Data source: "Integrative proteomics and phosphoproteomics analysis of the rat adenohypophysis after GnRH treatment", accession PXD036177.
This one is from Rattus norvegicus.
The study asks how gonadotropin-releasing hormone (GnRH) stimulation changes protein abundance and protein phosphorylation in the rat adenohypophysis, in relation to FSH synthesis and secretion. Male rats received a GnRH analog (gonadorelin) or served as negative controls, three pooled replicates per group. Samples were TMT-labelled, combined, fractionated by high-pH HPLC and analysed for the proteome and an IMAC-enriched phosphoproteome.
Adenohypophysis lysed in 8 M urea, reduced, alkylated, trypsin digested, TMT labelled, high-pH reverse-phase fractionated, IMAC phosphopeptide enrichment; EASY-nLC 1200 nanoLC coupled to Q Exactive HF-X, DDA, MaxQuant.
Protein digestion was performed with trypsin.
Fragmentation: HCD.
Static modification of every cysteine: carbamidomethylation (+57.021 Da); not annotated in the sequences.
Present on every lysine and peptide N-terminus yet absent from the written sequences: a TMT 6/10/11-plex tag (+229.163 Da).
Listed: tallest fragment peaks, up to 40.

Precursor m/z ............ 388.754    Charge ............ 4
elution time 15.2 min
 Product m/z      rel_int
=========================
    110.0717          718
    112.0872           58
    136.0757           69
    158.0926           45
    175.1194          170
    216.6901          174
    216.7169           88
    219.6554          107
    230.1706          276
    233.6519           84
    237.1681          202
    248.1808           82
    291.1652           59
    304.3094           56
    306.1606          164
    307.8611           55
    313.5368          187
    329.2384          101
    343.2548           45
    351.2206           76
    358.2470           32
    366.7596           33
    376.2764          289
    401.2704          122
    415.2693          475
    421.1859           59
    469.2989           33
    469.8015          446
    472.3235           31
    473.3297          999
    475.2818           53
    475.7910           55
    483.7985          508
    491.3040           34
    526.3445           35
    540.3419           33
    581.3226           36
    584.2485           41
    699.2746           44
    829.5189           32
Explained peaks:
- 473.3297: y2
- 110.0717: Imm-H
- 483.7985: b4++
- 415.2693: b3++
- 376.2764: y1
- 230.1706: tag ion
- 237.1681: y2++
- 475.2818: b4-NH3++
- 540.3419: b5++
- 358.2470: b2++
Sequence: KQNHLPK (prob. 0.99)
Calculated mass: 1550.9865 Da | Matched intensity: 58% | Cleavages seen: 5 of 6 | Measured neutral mass: 1550.987 Da | Order taken from the database: K1-Q2
Further peaks fit a co-eluting peptide: VHDYDMR, 3+, precursor 388.86. Ions: y1 175.1194, y2 306.1606, y3 421.1859, b3 581.3226, y4 584.2485, y5 699.2746